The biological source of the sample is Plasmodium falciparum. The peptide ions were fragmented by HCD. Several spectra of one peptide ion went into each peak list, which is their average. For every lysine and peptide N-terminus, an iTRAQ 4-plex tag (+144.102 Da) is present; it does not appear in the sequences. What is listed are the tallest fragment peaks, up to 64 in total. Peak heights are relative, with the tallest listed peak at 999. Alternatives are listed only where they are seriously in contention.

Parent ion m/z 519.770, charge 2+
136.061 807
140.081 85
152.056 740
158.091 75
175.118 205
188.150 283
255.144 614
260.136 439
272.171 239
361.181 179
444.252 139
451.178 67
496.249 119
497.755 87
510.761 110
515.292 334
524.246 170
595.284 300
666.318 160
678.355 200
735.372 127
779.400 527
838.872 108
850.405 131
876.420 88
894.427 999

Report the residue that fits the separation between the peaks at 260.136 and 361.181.
Gap: 101.045 | Match: threonine (T) | Residue mass: 101.048

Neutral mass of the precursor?
Result 1037.525 Da; calc: (m/z − 1.00728) × 2.

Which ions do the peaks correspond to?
{"y1 +R": 175.12, "y2 +P": 272.17, "y4 +AT": 444.25, "y5 +A": 515.29, "y6 +Y": 678.36, "y7 +T": 779.40, "b1 +D": 260.14, "b2 +T": 361.18, "b3 +Y": 524.25, "b4 +A": 595.28, "b5 +A": 666.32, "y1-NH3": 158.09, "y2-NH3": 255.14, "a3": 496.25, "prec-H2O(2+)": 510.76}

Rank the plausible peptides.
DTYAATPR
How sure: 99%
Other candidates: nothing close

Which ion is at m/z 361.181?
At m/z 361.181: b2, corresponding to the first 2 residues (DT), charge 1+.